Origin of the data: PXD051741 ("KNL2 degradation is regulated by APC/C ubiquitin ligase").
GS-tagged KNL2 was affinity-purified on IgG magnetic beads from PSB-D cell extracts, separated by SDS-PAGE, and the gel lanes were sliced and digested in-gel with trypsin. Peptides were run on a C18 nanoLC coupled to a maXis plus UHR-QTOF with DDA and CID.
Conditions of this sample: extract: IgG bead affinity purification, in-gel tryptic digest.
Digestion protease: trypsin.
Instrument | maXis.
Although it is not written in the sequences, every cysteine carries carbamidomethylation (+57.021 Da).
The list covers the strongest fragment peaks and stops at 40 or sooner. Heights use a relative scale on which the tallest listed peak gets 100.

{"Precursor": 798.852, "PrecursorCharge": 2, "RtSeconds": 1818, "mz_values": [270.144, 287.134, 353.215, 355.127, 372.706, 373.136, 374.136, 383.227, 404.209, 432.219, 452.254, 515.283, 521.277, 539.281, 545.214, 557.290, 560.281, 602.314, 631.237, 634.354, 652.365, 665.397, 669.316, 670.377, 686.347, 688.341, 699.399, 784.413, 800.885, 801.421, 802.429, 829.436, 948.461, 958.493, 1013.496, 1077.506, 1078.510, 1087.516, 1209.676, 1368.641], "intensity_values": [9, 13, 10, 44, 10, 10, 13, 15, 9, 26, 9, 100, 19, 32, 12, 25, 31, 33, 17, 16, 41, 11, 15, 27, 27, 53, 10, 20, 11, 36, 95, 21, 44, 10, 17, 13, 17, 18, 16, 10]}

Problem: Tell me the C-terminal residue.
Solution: The residue is arginine (R).

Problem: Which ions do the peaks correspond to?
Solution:
287.134,y2-NH3
355.127,b3-H2O
373.136,b3
432.219,y3
560.281,y4
631.237,b5-H2O
688.341,y5
801.421,y6
948.461,y7
1077.506,y8
1078.510,y8 M+1

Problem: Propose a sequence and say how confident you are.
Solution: EENFEM[Oxidation]LQQQER (high)

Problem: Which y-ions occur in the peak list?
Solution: y3, y4, y5, y6, y7 and y8.

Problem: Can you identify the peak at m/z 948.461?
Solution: The peak at m/z 948.461 is the ion y7, which here means the last 7 residues (MLQQQER), charge 1+.